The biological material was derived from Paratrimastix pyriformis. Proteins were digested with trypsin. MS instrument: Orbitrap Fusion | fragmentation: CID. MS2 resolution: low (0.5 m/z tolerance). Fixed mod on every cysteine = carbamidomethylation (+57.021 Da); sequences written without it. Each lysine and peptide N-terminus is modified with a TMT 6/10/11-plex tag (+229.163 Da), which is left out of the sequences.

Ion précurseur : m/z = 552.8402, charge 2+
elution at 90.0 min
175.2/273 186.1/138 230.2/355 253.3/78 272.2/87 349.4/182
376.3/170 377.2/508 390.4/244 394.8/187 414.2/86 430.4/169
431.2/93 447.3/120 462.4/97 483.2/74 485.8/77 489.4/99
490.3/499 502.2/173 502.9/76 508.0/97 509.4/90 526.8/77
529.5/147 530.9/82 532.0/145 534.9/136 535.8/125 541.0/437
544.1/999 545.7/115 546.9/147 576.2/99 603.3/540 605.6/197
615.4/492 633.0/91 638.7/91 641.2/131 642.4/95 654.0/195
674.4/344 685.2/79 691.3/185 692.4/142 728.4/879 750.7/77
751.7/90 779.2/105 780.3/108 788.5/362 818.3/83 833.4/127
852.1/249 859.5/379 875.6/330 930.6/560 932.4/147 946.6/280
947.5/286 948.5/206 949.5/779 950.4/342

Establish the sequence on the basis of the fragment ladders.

From precursor m/z 552.8402 and charge 2+, the neutral mass comes to 1103.666 Da.

y ions, from the C-terminus, starting at water plus a proton (19.018):
y1 175.2: +156.2 = R
y 431.2: +256.0 = maybe Q + Q
y 502.2: +71.0 = A
y 615.4: +113.2 = L/I
y 728.4: +113.0 = L/I
From the last y ion to the intact peptide (MH+): 376.3 = F with the terminal +229.16

b-ion ladder, read starting at the N-terminus, from a single proton (1.007):
b1 377.2: +376.2 = F with the terminal +229.16
b2 490.3: +113.1 = L/I
b3 603.3: +113.0 = L/I
b4 674.4: +71.1 = A
b5 788.5: +114.1 = N
b6 859.5: +71.0 = A
b7 930.6: +71.1 = A
(MH+ - H2O) less the final b ion: 156.1 = R

It matches FILANAAR, which is 1103.665 Da by calculation. The ladders do not distinguish L from I.

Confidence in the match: secure
Marked peaks:
y1 175.2
b1 377.2
y4-NH3 414.2
y4 431.2
a2 462.4
b2 490.3
y5 502.2
parent-H2O^2+ 544.1
b3 603.3
y6 615.4
b4 674.4
y7 728.4
b5 788.5
b6 859.5
b7 930.6